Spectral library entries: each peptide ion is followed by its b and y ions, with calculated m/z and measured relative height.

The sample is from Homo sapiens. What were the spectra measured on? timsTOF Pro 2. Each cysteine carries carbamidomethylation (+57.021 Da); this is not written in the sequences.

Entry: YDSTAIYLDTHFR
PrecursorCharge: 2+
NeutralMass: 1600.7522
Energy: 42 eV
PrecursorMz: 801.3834
ions:
- [538.214, 830, "b5"]
- [560.294, 632, "y4"]
- [651.298, 62, "b6"]
- [675.321, 361, "y5"]
- [788.405, 576, "y6"]
- [951.468, 999, "y7"]
- [1064.552, 739, "y8"]
- [1135.589, 418, "y9"]
- [1236.637, 429, "y10"]
- [1323.669, 198, "y11"]

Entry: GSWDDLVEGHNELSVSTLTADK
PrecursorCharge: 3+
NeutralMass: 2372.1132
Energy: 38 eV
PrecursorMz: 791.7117
ions:
- [434.225, 758, "y4"]
- [561.194, 261, "b5"]
- [648.356, 299, "y6"]
- [674.278, 579, "b6"]
- [735.388, 550, "y7"]
- [736.373, 999, "y14^2"]
- [834.457, 140, "y8"]
- [850.429, 285, "y16^2"]
- [902.389, 430, "b8"]
- [921.489, 261, "y9"]
- [964.484, 622, "y18^2"]
- [1021.997, 970, "y19^2"]
- [1034.573, 565, "y10"]
- [1277.658, 222, "y12"]
- [1452.639, 256, "b13"]

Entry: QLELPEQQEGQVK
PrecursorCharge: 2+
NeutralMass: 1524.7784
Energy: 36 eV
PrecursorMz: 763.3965
ions:
- [242.150, 448, "b2"]
- [371.193, 999, "b3"]
- [374.240, 404, "y3"]
- [431.261, 547, "y4"]
- [484.277, 559, "b4"]
- [560.304, 452, "y5"]
- [581.329, 301, "b5"]
- [688.362, 174, "y6"]
- [816.421, 266, "y7"]
- [838.430, 571, "b7"]
- [945.464, 337, "y8"]
- [1042.516, 539, "y9"]
- [1095.532, 472, "b9"]
- [1152.553, 293, "b10"]
- [1155.600, 329, "y10"]
- [1284.643, 400, "y11"]
- [1379.680, 40, "b12"]

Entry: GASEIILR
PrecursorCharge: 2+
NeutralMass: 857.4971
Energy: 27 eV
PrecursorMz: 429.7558
ions:
- [216.098, 847, "b3"]
- [288.203, 181, "y2"]
- [401.287, 637, "y3"]
- [514.371, 911, "y4"]
- [643.414, 828, "y5"]
- [730.446, 999, "y6"]

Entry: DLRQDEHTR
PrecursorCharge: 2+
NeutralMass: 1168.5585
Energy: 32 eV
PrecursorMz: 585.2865
ions:
- [413.226, 898, "y3"]
- [542.268, 999, "y4"]
- [657.295, 965, "y5"]
- [757.348, 940, "b6"]
- [785.354, 863, "y6"]

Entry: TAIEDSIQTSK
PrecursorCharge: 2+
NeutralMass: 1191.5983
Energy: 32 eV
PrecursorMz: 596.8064
ions:
- [335.193, 497, "y3"]
- [463.251, 374, "y4"]
- [530.246, 999, "b5"]
- [663.367, 700, "y6"]
- [778.394, 865, "y7"]
- [907.437, 470, "y8"]
- [1020.521, 523, "y9"]
- [1091.558, 460, "y10"]

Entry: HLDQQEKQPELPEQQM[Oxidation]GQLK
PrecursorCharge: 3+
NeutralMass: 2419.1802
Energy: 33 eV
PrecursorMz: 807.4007
ions:
- [504.249, 999, "b8^2"]
- [537.766, 445, "y9^2"]
- [673.839, 791, "b11^2"]
- [707.356, 724, "y12^2"]
- [879.432, 595, "b7"]
- [899.954, 487, "y15^2"]
- [988.463, 337, "b16^2"]
- [1007.490, 266, "b8"]
- [1074.525, 150, "y9"]
- [1085.526, 504, "y18^2"]
- [1413.704, 196, "y12"]

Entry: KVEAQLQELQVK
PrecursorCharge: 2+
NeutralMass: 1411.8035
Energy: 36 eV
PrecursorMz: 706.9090
ions:
- [228.171, 946, "b2"]
- [357.213, 539, "b3"]
- [374.240, 880, "y3"]
- [428.250, 565, "b4"]
- [487.324, 638, "y4"]
- [556.309, 756, "b5"]
- [616.366, 940, "y5"]
- [669.393, 874, "b6"]
- [744.425, 532, "y6"]
- [797.452, 703, "b7"]
- [857.509, 861, "y7"]
- [926.494, 999, "b8"]
- [985.568, 237, "y8"]
- [1039.578, 598, "b9"]
- [1056.605, 900, "y9"]
- [1167.637, 855, "b10"]
- [1185.647, 914, "y10"]
- [1266.705, 506, "b11"]
- [1284.716, 933, "y11"]

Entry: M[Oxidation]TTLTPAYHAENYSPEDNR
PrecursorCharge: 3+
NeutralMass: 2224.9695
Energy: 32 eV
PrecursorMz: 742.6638
ions:
- [249.090, 510, "b2"]
- [564.270, 605, "b5"]
- [666.284, 452, "y11^2"]
- [831.861, 920, "y14^2"]
- [882.385, 121, "y15^2"]
- [994.422, 999, "y8"]

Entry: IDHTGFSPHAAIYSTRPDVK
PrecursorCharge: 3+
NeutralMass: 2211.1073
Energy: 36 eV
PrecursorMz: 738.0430
ions:
- [366.177, 383, "b3"]
- [467.225, 391, "b4"]
- [567.770, 999, "b11^2"]
- [624.312, 486, "b12^2"]
- [802.442, 83, "y7"]
- [873.452, 430, "y16^2"]
- [923.976, 490, "y17^2"]
- [965.505, 482, "y8"]
- [983.974, 320, "b18^2"]
- [1149.626, 288, "y10"]